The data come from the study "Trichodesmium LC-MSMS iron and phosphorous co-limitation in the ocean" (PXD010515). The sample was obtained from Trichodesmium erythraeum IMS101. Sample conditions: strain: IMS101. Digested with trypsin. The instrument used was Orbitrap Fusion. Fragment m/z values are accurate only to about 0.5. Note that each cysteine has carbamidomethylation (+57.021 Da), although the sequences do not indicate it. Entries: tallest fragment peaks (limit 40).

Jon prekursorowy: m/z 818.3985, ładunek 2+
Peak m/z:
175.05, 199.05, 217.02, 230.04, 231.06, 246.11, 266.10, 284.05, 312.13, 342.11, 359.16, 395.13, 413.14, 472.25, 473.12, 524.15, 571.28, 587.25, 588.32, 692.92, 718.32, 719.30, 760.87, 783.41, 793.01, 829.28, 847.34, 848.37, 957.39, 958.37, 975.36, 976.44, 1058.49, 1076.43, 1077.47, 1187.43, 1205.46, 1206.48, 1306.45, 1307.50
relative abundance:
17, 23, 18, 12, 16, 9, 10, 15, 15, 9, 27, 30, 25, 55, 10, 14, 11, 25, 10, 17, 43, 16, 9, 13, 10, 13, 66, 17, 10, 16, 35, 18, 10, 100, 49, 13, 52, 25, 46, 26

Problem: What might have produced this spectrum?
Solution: ESLTETQEMDILAR
Chance of being right: 99%

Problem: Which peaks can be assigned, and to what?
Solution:
175.05	y1
199.05	b2-H2O
217.02	b2
246.11	y2
312.13	b3-H2O
342.11	y3-NH3
359.16	y3
413.14	b4-H2O
472.25	y4
473.12	y4 M+1
587.25	y5
588.32	y5 M+1
718.32	y6
719.30	y6 M+1
829.28	y7-H2O
847.34	y7
848.37	y7 M+1
957.39	y8-H2O
958.37	y8-NH3
975.36	y8
976.44	y8 M+1
1058.49	y9-H2O
1076.43	y9
1077.47	y9 M+1
1187.43	y10-H2O
1205.46	y10
1206.48	y10 M+1
1306.45	y11
1307.50	y11 M+1

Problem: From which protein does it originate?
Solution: GatB/Yqey (Tery_0596, Q118N4), residues 46 to 59.

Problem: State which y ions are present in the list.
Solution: y1, y2, y3, y4, y5, y6, y7, y8, y9, y10 and y11.

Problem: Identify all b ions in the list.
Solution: b2.

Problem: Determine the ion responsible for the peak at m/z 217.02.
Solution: m/z 217.02: b2, the first 2 residues (ES), charge 1+.